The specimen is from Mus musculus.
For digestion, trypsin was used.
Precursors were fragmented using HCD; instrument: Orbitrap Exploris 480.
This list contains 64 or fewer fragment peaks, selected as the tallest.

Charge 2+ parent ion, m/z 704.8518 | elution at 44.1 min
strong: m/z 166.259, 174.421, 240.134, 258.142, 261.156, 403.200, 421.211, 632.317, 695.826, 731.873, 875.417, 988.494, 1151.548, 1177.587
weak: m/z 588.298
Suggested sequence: EKYIDQEELNK
ID confidence: 0.99
PTMs: none | Formula: C61H97N15O23 | Calculated monoisotopic mass: 1407.6882 Da | Explained intensity: 76% | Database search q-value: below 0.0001 | Order taken from the database: E1-K2, D5-Q6, E7-L9, N10-K11
Peak labels:
b2-18	240.134
b2	258.142
y2	261.156
b3-18	403.200
b3	421.211
y5	632.317
y7	875.417
y8	988.494
y9	1151.548